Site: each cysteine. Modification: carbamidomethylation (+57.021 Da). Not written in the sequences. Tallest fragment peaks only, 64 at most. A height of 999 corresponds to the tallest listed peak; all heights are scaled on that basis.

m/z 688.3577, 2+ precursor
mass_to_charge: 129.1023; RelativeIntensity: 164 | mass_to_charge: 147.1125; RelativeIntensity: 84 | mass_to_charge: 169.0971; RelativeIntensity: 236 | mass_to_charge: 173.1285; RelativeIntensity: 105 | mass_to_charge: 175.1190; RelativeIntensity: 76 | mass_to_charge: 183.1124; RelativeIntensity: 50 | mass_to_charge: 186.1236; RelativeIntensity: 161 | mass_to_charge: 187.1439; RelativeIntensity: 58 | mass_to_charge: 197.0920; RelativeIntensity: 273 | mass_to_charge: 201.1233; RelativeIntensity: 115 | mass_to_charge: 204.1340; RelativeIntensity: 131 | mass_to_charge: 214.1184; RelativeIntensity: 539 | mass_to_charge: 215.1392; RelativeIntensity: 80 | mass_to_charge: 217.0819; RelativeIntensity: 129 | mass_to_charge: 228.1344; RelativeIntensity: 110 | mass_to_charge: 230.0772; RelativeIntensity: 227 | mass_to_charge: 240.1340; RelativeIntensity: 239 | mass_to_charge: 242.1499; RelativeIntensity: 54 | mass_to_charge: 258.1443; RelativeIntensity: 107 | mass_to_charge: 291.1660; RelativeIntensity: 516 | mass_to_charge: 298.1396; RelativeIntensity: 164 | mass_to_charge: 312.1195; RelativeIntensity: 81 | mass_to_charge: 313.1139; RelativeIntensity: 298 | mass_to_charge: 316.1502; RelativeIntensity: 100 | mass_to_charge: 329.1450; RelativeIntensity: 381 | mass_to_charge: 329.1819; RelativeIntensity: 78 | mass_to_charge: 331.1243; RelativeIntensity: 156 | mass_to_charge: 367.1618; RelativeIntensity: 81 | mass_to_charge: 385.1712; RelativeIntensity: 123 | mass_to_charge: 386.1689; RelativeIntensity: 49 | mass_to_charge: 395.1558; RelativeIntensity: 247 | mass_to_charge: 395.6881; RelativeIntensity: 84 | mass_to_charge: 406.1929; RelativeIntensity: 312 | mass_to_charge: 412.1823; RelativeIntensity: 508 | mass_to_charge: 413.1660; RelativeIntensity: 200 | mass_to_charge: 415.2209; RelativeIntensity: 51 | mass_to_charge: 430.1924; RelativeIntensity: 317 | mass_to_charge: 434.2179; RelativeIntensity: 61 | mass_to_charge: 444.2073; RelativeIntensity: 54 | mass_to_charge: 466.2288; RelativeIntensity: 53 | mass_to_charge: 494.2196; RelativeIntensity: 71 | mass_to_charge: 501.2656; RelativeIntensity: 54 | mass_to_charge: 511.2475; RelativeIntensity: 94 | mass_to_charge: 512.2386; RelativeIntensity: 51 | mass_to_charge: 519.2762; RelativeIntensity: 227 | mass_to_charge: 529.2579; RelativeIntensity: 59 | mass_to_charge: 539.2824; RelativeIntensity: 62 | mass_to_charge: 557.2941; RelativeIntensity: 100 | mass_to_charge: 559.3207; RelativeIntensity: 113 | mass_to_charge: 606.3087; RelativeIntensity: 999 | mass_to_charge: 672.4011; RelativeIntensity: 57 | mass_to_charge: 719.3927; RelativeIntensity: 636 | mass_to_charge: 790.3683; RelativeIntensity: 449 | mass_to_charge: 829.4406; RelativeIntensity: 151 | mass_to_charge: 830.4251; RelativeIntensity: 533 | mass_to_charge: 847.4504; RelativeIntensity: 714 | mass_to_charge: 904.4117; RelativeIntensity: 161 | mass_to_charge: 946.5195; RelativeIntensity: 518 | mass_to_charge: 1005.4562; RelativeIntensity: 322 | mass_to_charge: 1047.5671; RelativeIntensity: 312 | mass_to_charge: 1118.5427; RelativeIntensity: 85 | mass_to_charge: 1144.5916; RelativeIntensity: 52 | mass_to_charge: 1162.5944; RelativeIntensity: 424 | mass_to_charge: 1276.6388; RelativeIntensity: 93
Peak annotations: 129.10 y1-H2O | 147.11 y1 | 173.13 internal TV-CO | 183.11 internal TV-H2O | 186.12 a2 | 197.09 b2-NH3 | 201.12 internal TV | 204.13 y2 | 214.12 b2 | 217.08 internal DT | 228.13 internal VQ | 230.08 internal ND | 242.15 internal QI | 291.17 y3 | 298.14 internal DTV-H2O | 312.12 b3-NH3 | 313.11 internal NDT-H2O | 316.15 internal DTV | 329.15 b3 | 329.18 internal TVQ | 331.12 internal NDT | 406.19 y4 | 412.18 b4-H2O | 413.17 b4-NH3 | 415.22 y8-H2O^2 | 430.19 b4 | 444.21 internal DTVQ | 501.27 y5-H2O | 511.25 b5-H2O | 512.24 b5-NH3 | 519.28 y5 | 529.26 b5 | 606.31 y6 | 719.39 y7 | 829.44 y8-H2O | 830.43 y8-NH3 | 847.45 y8 | 946.52 y9 | 1047.57 y10 | 1144.59 y11-H2O | 1162.59 y11 | 1276.64 y12
Best candidate: VNDTVQISLDSGK
ID confidence: secure, 99%
PTMs: none
Formula: C57H98N16O23
Mass error: +1.3 ppm
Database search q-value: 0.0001
From protein: 40S ribosomal protein S4 (Rps4l, Q3V1Z5)
Location: 156-168
Measured neutral mass: 1374.701 Da
Order not fixed by the main ion series: none

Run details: The sample is from Mus musculus. Streptavidin pull-down with biotinylated peptides, short SDS-PAGE run, in-gel reduction/alkylation and trypsin digestion; nanoLC C18 60 min gradient, Q Exactive Plus DDA top20; Proteome Discoverer label-free quantification. Recorded for this sample: strain: E14 mouse embryonic stem cells; material: cell lysate; genotype: stable expression of human PADI4; extract: cyclic peptide pull-down. Enzymatic digestion was performed using trypsin. Fragmented by HCD.